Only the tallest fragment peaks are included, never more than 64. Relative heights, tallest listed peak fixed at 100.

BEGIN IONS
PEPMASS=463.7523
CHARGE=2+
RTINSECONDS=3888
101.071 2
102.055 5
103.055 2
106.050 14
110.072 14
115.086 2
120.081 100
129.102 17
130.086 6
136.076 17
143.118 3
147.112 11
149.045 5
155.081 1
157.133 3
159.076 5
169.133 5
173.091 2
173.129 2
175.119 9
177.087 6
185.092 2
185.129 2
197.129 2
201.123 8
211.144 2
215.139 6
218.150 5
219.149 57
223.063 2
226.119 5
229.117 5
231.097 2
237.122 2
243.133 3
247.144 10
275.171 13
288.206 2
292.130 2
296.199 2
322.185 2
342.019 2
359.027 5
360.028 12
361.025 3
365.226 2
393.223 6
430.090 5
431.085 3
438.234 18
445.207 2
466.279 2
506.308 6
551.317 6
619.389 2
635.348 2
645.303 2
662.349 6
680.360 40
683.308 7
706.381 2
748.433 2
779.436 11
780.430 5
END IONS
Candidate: FVEIYGAK
Assignment confidence: firm, 99%
Modifications: none; Calculated monoisotopic mass: 925.4909 Da; Precursor error: -0.9 ppm; Bond coverage: 7 of 7; Observed mass: 925.490 Da
Labelled peaks: Imm-F (120.08) | a2 (219.15) | y6 (680.36) | y4 (438.23) | Imm-Y (136.08) | y1-H2O (129.10) | y3 (275.17) | y7 (779.44) | y1 (147.11) | b2 (247.14) | y2-NH3 (201.12) | y5 (551.32) | int EI-CO (215.14) | y6-H2O (662.35) | y1-NH3 (130.09) | Imm-E (102.06) | y2 (218.15) | int VE (229.12) | int EI (243.13) | int YGA (292.13)

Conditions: The protein sample was treated with trypsin for digestion. Instrument = Q Exactive HF; fragmentation = HCD.